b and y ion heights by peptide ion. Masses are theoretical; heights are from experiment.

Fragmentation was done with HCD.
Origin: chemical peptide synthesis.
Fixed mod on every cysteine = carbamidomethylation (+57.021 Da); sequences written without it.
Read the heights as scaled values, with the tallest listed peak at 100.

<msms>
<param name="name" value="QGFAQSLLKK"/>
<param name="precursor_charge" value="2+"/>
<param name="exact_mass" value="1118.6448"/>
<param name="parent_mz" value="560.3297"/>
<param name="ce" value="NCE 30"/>
<mz>147.113 186.087 275.208 333.156 358.737 388.292 394.255 404.193 467.790 487.277 496.300 501.376 588.408 716.466 787.504 934.572 973.547 991.594</mz>
<y>84 34 79 31 4 36 25 23 33 8 22 17 100 52 89 42 10 36</y>
<assignment>"y1" "b2" "y2" "b3" "y6^2+" "y3" "y7^2+" "b4" "y8^2+" "b9^2+" "y9^2+" "y4" "y5" "y6" "y7" "y8" "b9" "y9"</assignment>
</msms>

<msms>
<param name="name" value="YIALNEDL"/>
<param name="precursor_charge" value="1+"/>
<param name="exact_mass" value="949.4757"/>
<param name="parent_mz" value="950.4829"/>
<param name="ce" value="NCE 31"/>
<mz>132.102 247.129 277.155 348.192 376.171 461.276 490.214 603.298 704.361 819.388</mz>
<y>7 4 70 100 5 6 6 5 8 6</y>
<assignment>"y1" "y2" "b2" "b3" "y3" "b4" "y4" "y5" "b6" "b7"</assignment>
</msms>

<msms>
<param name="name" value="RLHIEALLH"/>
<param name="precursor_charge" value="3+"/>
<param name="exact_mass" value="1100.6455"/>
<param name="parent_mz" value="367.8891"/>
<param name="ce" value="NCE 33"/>
<mz>156.077 204.129 260.671 269.161 270.192 325.193 348.208 360.711 382.245 407.251 453.282 520.335 582.325 649.378 720.415 833.499</mz>
<y>100 11 4 21 16 20 2 17 4 78 5 4 5 8 13 4</y>
<assignment>"y1" "b3^2+" "b4^2+" "y2" "b2" "b5^2+" "y6^2+" "b6^2+" "y3" "b3" "y4" "b4" "y5" "b5" "b6" "b7"</assignment>
</msms>

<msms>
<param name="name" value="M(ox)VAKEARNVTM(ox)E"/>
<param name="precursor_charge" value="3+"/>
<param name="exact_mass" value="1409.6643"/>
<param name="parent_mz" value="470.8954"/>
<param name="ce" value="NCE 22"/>
<mz>148.060 247.111 295.096 318.148 396.144 401.716 458.737 508.271 558.795 575.286 582.788 632.322</mz>
<y>49 8 25 4 8 2 4 29 83 4 13 100</y>
<assignment>"y1" "b2" "y2" "b3" "y3" "b7^2+" "b8^2+" "b9^2+" "b10^2+" "b5" "y10^2+" "y11^2+"</assignment>
</msms>

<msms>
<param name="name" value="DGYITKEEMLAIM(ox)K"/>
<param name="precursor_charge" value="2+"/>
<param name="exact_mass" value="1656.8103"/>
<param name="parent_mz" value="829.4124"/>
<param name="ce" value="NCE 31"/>
<mz>147.113 294.148 336.119 407.232 449.203 478.269 550.251 554.791 590.781 591.353 605.315 626.300 661.857 722.394 743.388 771.899 807.388 851.437 936.431 980.479 1067.471 1108.574 1180.555 1209.622 1251.593 1322.706 1364.677</mz>
<y>33 84 100 31 15 26 14 6 5 6 11 10 13 8 8 19 40 9 12 28 21 17 7 25 29 7 13</y>
<assignment>"y1" "y2" "b3" "y3" "b4" "y4" "b5" "y9^2+" "b10^2+" "y5" "y10^2+" "b11^2+" "y11^2+" "y6" "y12^2+" "y13^2+" "b7" "y7" "b8" "y8" "b9" "y9" "b10" "y10" "b11" "y11" "b12"</assignment>
</msms>

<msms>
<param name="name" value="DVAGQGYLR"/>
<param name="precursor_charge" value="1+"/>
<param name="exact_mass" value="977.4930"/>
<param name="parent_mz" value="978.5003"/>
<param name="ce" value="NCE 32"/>
<mz>175.119 215.103 286.140 288.203 343.161 471.220 508.288 528.241 691.305 693.368 764.405 863.473</mz>
<y>43 8 7 4 7 7 5 12 11 6 5 100</y>
<assignment>"y1" "b2" "b3" "y2" "b4" "b5" "y4" "b6" "b7" "y6" "y7" "y8"</assignment>
</msms>

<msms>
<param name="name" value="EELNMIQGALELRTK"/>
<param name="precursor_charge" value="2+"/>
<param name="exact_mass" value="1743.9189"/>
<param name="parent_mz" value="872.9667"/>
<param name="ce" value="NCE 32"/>
<mz>147.113 248.160 259.092 372.177 404.262 486.219 508.298 517.346 564.840 617.260 630.361 646.388 687.382 730.344 743.924 759.472 808.445 830.509 858.403 887.531 1015.589 1128.674 1259.714 1373.757 1486.841</mz>
<y>4 4 29 8 11 16 4 20 2 27 6 16 12 6 13 20 4 12 2 80 100 51 23 13 2</y>
<assignment>"y1" "y2" "b2" "b3" "y3" "b4" "y9^2+" "y4" "y10^2+" "b5" "y11^2+" "y5" "y12^2+" "b6" "y13^2+" "y6" "y14^2+" "y7" "b7" "y8" "y9" "y10" "y11" "y12" "y13"</assignment>
</msms>

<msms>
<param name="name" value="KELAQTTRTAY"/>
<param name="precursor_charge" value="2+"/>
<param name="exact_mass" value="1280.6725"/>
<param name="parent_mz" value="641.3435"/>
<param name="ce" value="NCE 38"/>
<mz>182.081 253.118 258.145 336.190 371.229 442.266 464.764 510.267 515.288 550.807 570.325 611.315 671.372 712.362 772.420 840.421 911.458 928.521 1024.542 1153.585</mz>
<y>15 5 26 6 23 9 5 9 6 6 3 20 6 48 3 55 94 2 100 63</y>
<assignment>"y1" "y2" "b2" "b6^2+" "b3" "b4" "b8^2+" "y4" "b9^2+" "b10^2+" "b5" "y5" "b6" "y6" "b7" "y7" "y8" "b8" "y9" "y10"</assignment>
</msms>

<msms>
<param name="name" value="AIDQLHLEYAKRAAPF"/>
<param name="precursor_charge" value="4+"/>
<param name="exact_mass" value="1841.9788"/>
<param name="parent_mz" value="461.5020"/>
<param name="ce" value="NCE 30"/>
<mz>166.086 185.128 263.139 300.155 334.176 345.208 380.727 434.903 462.259 472.598 503.944 515.284 526.780 527.623 542.277 553.626 561.314 583.322 591.321 641.843 651.851 689.409 708.393 755.412 760.446 772.423 829.936 923.510 1052.552 1165.636</mz>
<y>4 18 62 1 3 3 4 8 16 8 3 6 7 9 8 100 9 22 16 2 66 13 44 4 10 7 19 9 9 8</y>
<assignment>"y1" "b2" "y2" "b3" "y3" "y6^2+" "y7^2+" "y11^3+" "y8^2+" "y12^3+" "b13^3+" "y13^3+" "y9^2+" "b14^3+" "b9^2+" "y14^3+" "y5" "y10^2+" "y15^3+" "b11^2+" "y11^2+" "y6" "y12^2+" "b13^2+" "y7" "y13^2+" "y14^2+" "y8" "y9" "y10"</assignment>
</msms>

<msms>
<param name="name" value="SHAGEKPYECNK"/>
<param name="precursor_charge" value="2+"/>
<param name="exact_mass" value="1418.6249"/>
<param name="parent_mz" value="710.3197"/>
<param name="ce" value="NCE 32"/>
<mz>147.113 225.098 261.156 296.135 353.157 421.186 482.199 550.229 598.274 610.294 666.804 810.345 870.410 938.440 999.453 1067.483 1124.504 1159.484 1195.541 1273.527</mz>
<y>3 100 11 40 4 14 19 8 12 12 15 56 4 18 4 4 31 4 58 3</y>
<assignment>"y1" "b2" "y2" "b3" "b4" "y3" "b5" "y4" "y10^2+" "b6" "y11^2+" "y6" "b8" "y7" "b9" "y8" "y9" "b10" "y10" "b11"</assignment>
</msms>

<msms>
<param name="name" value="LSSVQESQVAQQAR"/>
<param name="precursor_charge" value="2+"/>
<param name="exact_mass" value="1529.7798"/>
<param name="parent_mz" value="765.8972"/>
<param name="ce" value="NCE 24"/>
<mz>175.119 201.123 246.156 288.155 374.215 387.224 502.273 515.282 572.789 573.310 622.323 644.325 665.839 672.379 709.355 731.357 800.437 859.416 887.469 958.484 1016.512 1029.521 1144.571 1157.580 1243.639 1285.638 1330.671 1356.675</mz>
<y>20 9 26 12 37 17 47 17 27 100 14 16 16 43 8 5 27 8 66 15 55 8 58 5 4 4 4 3</y>
<assignment>"y1" "b2" "y2" "b3" "y3" "b4" "y4" "b5" "y10^2+" "y5" "y11^2+" "b6" "y12^2+" "y6" "y13^2+" "b7" "y7" "b8" "y8" "b9" "y9" "b10" "y10" "b11" "y11" "b12" "y12" "b13"</assignment>
</msms>